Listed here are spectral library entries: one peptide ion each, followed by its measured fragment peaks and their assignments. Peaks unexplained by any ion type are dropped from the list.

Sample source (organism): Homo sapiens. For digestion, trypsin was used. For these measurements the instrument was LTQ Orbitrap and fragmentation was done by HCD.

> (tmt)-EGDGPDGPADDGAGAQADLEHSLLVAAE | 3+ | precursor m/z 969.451
102.054 45 imm E
110.071 69 imm H
115.086 119 internal-AA-CO
143.081 65 internal-AA
148.060 570 y1
155.081 47 internal-GP
171.112 114 internal-VA
213.159 49 internal-LV
219.097 395 y2
230.170 208 whole tag
284.123 130 internal-PAD
290.134 142 y3
359.211 63 b1
399.148 41 internal-PADD
456.172 66 internal-PADDG
531.260 679 b3
588.281 168 b4
782.348 51 b6-H2O
800.360 999 b6
857.381 667 b7
1025.472 61 b9
1102.974 45 b21++
1137.488 130 b22-H2O++
1140.496 135 b10
1141.500 143 b10 iso1
1146.492 187 b22++
1194.034 218 b23-H2O++
1203.040 123 b23++
1255.526 130 b11
1259.567 209 b24++
1312.550 48 b12
Posterior probability: 99%

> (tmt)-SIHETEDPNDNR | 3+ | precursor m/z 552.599
102.055 75 imm E
110.072 375 imm H
175.120 100 y1
213.088 36 internal-DP
230.171 60 whole tag
231.098 46 internal-ET
284.178 569 b3++
289.163 419 y2
308.147 110 y5++
317.203 117 b1
327.131 76 internal-DPN
346.125 37 internal-TED
348.699 337 b4++
390.218 167 b5-H2O++
399.223 194 b5++
402.292 99 a2
430.288 635 b2
454.739 77 b6-H2O++
463.743 44 b6++
512.252 144 b7-H2O++
518.232 71 y4
521.258 223 b7++
539.352 76 a3
546.599 119 p-H2O+++
567.348 342 b3
598.260 69 y5-NH3
615.287 999 y5
696.390 58 b4
730.319 98 y6
859.356 68 y7
960.401 149 y8
Posterior probability: 99%

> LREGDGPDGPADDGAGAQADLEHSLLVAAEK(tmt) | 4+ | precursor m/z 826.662
110.071 110 imm H
155.082 77 internal-GP
230.171 147 whole tag
253.166 141 y2++
257.125 61 internal-GAQ
270.109 81 internal-DGP
270.193 90 b2
284.125 215 internal-PAD
341.147 84 internal-DGPA
376.276 644 y1
399.152 75 internal-PADD
449.210 104 b9++
505.319 620 y2
571.285 765 b5
576.356 808 y3
581.763 85 b12-H2O++
590.765 62 b12++
610.295 63 b6-H2O
628.306 396 b6
647.394 999 y4
676.790 68 b14++
677.293 71 b14++ iso1
703.307 66 b15-H2O++
746.462 476 y5
812.957 73 y13++
822.375 76 b8-H2O
840.385 415 b8
859.548 343 y6
869.407 60 a9
879.395 83 b9-H2O
897.404 570 b9
912.512 71 y15++
941.017 276 y16++
972.632 167 y7
976.544 62 y17++
1005.053 115 y18++
1053.559 62 y19-H2O++
1059.659 200 y8
1062.564 140 y19++
1065.493 83 b11
1120.075 107 y20++
1180.516 67 b12
1181.523 82 b12 iso1
1214.040 66 b25-H2O++
Posterior probability: 99%

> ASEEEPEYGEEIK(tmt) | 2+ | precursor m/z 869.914
102.055 164 imm E
141.066 228 b2-H2O
230.171 419 whole tag
270.109 297 b3-H2O
288.120 221 b3
376.276 999 y1
390.167 143 internal-PEY
417.161 176 b4
489.361 486 y2
597.318 498 y8++
618.404 302 y3
747.441 211 y4
804.467 782 y5
967.529 525 y6
1193.619 848 y8
Posterior probability: 99%

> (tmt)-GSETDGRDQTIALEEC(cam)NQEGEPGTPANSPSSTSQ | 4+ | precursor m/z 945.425
102.055 75 imm E
147.076 360 y1
155.081 161 internal-PG
169.097 149 internal-PA
187.071 81 internal-EG
217.081 154 y2-NH3
230.170 190 whole tag
234.108 435 y2
238.118 88 internal-PGT-H2O
243.108 86 internal-NQ
256.129 351 internal-PGT
258.107 77 internal-QE
370.171 224 internal-PANS
403.139 94 internal-C(cam)NQ
503.265 78 b3
524.247 253 b8++
588.275 87 b9++
606.271 532 y6
638.801 243 b10++
693.303 91 y7
695.341 615 b11++
719.339 536 b5
730.860 999 b12++
787.403 792 b13++
807.346 79 y8
851.925 663 b14++
852.426 765 b14++ iso1
916.443 698 b15++
975.436 440 y10
996.459 174 b16++
996.958 265 b16++ iso1
1053.486 318 b17++
1053.981 465 b17++ iso1
1117.510 155 b18++
1182.032 90 b19++
1182.536 143 b19++ iso1
1210.538 82 b20++
1230.553 423 y13
1266.549 90 b21-NH3++
1275.057 440 b21++
Posterior probability: 99%